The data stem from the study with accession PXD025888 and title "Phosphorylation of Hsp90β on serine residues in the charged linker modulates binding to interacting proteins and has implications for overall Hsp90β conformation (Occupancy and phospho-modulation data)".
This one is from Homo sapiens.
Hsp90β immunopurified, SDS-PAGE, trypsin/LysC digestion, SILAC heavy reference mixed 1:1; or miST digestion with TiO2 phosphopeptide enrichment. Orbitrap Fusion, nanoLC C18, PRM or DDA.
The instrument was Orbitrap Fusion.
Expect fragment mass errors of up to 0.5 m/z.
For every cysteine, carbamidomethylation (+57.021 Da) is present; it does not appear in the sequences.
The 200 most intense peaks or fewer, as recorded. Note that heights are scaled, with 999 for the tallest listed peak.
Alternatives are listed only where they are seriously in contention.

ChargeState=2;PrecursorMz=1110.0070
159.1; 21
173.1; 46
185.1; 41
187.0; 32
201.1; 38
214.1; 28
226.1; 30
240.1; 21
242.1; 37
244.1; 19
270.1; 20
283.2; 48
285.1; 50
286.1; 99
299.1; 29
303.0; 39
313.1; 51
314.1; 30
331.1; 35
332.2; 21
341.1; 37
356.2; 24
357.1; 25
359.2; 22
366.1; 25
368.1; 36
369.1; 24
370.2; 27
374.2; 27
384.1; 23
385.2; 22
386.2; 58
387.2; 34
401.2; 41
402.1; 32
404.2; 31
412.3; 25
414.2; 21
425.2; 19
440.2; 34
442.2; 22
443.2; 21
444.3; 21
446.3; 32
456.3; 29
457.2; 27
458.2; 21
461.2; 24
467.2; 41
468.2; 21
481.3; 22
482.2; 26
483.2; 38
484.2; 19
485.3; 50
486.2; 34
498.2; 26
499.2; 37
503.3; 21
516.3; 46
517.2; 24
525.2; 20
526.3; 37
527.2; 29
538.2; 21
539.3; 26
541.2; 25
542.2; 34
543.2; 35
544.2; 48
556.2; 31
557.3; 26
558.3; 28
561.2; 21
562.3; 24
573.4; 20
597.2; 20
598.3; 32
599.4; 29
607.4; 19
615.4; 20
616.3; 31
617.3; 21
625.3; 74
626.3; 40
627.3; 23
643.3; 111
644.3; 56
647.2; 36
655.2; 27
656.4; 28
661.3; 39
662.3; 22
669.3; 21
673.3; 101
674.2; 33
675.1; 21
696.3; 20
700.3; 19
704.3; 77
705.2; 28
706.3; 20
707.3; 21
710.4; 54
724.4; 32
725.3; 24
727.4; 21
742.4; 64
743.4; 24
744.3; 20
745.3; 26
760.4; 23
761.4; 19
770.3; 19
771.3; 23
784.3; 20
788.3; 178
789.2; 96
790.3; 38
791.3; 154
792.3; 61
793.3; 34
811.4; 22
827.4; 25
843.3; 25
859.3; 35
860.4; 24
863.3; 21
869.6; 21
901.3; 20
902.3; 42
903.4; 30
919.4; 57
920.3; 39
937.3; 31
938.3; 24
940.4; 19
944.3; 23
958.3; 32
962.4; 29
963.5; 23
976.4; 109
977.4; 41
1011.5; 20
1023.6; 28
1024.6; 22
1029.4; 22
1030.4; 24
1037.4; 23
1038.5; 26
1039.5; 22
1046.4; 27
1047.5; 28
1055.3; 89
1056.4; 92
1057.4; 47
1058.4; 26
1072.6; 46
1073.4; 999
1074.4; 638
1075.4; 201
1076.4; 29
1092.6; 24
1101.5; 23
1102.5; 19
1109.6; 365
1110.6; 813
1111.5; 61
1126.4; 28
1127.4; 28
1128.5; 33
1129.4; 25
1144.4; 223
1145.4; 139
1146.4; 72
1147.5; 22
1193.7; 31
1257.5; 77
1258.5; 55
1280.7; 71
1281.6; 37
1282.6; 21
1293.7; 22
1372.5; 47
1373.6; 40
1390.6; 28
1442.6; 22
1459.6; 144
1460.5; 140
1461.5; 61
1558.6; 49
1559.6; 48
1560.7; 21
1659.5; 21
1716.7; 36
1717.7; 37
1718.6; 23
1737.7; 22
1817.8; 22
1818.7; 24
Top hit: VSGSATGTVSDLAPGQSGMDDMK[+8.0142]
Confidence in the match: high
Mods: a heavy SILAC label on K23 | Formula: C82[13C]6H147N23[15N]2O37S2 | Calculated monoisotopic mass: 2217.9973 Da | Matched intensity: 44% | Bonds covered: 19 of 22 | From protein: Pre-mRNA-splicing factor SYF1 (XAB2, Q9HCS7) | Taxon: Homo sapiens | Precursor neutral mass: 2217.999 Da | Order taken from the database: V1-S2, G7-T8, M22-K23
Peak labels:
159.1  a(2)
187.0  b(2)
226.1  b(3)-H2O
244.1  b(3)
286.1  y(2)
313.1  b(4)-H2O
331.1  b(4)
374.2  a(5)
401.2  y(3)
485.3  b(6)-H2O
498.2  y(4)-H2O
499.2  y(4)-NH3
516.3  y(4)
542.2  b(7)-H2O
643.3  b(8)-H2O
644.3  b(8)-H2O 13C
647.2  y(5)
661.3  b(8)
662.3  b(8) 13C
704.3  y(6)
705.2  y(6) 13C
742.4  b(9)-H2O
743.4  b(9)-H2O 13C
760.4  b(9)
791.3  y(7)
792.3  y(7) 13C
901.3  y(8)-H2O
902.3  y(8)-NH3
903.4  y(8)-NH3 13C
919.4  y(8)
920.3  y(8) 13C
958.3  y(9)-H2O
962.4  b(11)
976.4  y(9)
977.4  y(9) 13C
1055.3  y(10)-H2O
1056.4  y(10)-NH3
1073.4  y(10)
1074.4  y(10) 13C
1126.4  y(11)-H2O
1127.4  y(11)-NH3
1144.4  y(11)
1145.4  y(11) 13C
1257.5  y(12)
1258.5  y(12) 13C
1372.5  y(13)
1373.6  y(13) 13C
1442.6  y(14)-NH3
1459.6  y(14)
1460.5  y(14) 13C
1558.6  y(15)
1559.6  y(15) 13C
1716.7  y(17)
1717.7  y(17) 13C
1817.8  y(18)